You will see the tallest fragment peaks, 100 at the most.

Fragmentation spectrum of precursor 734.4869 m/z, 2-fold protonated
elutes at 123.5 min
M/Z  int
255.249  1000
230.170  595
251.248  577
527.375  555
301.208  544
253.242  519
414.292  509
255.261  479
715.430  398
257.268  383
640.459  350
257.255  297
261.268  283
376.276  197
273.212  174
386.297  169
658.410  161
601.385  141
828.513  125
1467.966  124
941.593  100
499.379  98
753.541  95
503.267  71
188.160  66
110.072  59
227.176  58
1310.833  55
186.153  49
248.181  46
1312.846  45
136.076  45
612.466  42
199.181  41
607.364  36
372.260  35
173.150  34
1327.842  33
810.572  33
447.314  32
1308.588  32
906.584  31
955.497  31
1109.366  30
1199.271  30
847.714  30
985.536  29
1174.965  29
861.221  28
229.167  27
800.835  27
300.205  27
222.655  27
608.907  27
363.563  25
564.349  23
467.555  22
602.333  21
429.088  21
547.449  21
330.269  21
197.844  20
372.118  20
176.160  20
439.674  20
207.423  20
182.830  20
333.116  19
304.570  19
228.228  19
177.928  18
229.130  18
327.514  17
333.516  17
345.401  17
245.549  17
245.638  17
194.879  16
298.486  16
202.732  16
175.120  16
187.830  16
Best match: [TMT6plex]-AIILIGGPQK[TMT6plex]
Match confidence: 99%
Modifications: a TMT 6/10/11-plex tag on the N-terminus and a TMT 6/10/11-plex tag on K10
Molecular formula: C63[13C]8H124N14[15N]2O16
Explained intensity: 46%
Bond coverage: 8 of 9
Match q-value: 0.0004
Protein: GDP-mannose pyrophosphorylase Aa (A0A3Q2FJ86)
Residues: 4-13
Order taken from the database: P8-Q9
Matched peaks:
tag ion	230.170
a1	273.212
b1	301.208
y1	376.276
a2	386.297
b2	414.292
a3	499.379
b3	527.375
y3	601.385
a4	612.466
b4	640.459
y4	658.410
y5	715.430
b5	753.541
b6	810.572
y6	828.513
y7	941.593
precursor	1467.966

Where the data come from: Organism of origin: Cyprinodon variegatus. The sample: run type: fraction series; material: liver; sex: male; TMT mix: 5 ethinyl estradiol 100 ng/L pools and 5 solvent control (DMSO) pools; time: 7 days exposure. The enzyme used for digestion was trypsin. Spectrometer: LTQ Orbitrap Elite.